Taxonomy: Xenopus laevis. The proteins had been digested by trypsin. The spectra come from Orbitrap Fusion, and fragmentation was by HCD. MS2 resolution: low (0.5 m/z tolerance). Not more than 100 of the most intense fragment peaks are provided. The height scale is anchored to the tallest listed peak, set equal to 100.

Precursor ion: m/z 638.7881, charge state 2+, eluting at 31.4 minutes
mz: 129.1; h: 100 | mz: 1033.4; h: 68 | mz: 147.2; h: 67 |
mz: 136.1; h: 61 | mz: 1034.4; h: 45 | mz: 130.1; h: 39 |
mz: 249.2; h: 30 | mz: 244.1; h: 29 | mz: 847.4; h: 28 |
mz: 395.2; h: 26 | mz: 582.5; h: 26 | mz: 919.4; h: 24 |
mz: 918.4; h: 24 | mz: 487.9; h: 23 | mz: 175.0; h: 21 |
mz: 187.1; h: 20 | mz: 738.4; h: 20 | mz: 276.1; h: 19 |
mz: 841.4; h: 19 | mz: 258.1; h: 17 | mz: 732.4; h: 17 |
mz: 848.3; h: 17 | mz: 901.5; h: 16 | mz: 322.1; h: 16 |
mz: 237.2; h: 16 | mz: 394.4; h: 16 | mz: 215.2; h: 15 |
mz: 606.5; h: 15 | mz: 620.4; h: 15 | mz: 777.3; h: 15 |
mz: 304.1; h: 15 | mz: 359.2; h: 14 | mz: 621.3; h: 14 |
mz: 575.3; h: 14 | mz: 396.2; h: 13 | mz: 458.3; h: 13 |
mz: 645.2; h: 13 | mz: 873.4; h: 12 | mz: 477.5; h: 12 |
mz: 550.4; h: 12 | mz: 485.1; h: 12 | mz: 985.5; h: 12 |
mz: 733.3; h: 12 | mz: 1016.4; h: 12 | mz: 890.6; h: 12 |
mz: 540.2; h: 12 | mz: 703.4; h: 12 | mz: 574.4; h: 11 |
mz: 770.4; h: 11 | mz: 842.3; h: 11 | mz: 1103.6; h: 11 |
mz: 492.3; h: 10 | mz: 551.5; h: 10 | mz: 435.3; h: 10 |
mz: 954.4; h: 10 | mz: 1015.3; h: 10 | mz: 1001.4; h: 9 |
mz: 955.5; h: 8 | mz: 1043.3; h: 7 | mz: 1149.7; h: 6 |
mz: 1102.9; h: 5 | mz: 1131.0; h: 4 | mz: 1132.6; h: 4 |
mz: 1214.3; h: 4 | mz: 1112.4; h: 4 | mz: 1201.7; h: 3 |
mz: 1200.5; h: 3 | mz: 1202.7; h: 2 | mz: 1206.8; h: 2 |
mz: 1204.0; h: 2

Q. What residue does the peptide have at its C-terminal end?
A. Residue: lysine (K).

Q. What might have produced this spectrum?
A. {"SGVDADSSYFTK": "99%"}

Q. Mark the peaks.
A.
147.2  y1
395.2  y3
645.2  y5
732.4  y6
847.4  y7
918.4  y8
1033.4  y9
1132.6  y10
244.1  b3
359.2  b4
129.1  y1-H2O
540.2  y4-H2O
1016.4  y9-NH3
1112.4  b11-H2O
1001.4  a10
136.1  imm(Y)
848.3  y7 isotope
1034.4  y9 isotope